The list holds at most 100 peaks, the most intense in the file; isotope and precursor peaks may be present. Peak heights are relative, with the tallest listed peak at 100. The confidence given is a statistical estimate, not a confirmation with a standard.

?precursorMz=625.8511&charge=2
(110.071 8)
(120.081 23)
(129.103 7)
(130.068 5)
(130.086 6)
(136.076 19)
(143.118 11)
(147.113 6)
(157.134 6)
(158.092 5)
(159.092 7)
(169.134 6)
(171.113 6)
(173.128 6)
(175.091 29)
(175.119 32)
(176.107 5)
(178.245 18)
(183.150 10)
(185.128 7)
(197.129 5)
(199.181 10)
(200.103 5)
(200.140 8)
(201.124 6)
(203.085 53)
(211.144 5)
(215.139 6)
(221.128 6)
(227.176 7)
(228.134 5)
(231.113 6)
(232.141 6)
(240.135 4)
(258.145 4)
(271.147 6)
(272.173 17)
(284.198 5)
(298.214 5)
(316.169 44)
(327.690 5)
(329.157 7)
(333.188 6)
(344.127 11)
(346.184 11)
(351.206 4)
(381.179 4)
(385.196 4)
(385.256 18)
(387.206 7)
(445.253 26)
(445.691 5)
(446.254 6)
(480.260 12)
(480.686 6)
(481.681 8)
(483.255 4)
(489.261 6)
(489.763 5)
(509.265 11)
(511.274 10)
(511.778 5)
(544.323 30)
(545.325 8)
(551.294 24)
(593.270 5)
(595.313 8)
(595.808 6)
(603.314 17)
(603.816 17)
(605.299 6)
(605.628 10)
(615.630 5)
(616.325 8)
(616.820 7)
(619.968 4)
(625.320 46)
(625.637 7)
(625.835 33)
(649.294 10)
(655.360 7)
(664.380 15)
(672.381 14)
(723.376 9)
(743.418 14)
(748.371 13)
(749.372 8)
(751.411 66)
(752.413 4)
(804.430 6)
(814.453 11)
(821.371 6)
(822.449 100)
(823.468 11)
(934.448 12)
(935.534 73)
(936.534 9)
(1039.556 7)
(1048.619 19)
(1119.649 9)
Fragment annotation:
175.119: y(1) +R
333.188: y(3) +GT
480.260: y(4) +F
551.294: y(5) +A
664.380: y(6) +I
751.411: y(7) +S
822.449: y(8) +A
935.534: y(9) +L
1048.619: y(10) +I
1119.649: y(11) +A
203.085: b(2) +MA
316.169: b(3) +I
158.092: y(1)-NH3
804.430: y(8)-H2O
175.091: a(2)
157.134: internal-AI-CO
173.128: internal-SI-CO
185.128: internal-AI
199.181: internal-IL-CO
201.124: internal-SI
227.176: internal-IL
298.214: internal-AIL
120.081: F immonium
752.413: y(7) iso1
936.534: y(9) iso1
Rank 1: MAILASIAFGTR - 0.99
Modifications: none | Mass error: +1.9 ppm | Matched intensity: 45% | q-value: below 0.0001 | Observed mass: 1249.688 Da | Order not shown by the fragments: G10-T11

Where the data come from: The sample was obtained from Moorella thermoacetica ATCC 39073. Conditions of this sample: strain: ATCC 39073. Digest: trypsin. Spectra were recorded on Orbitrap Fusion Lumos using HCD fragmentation.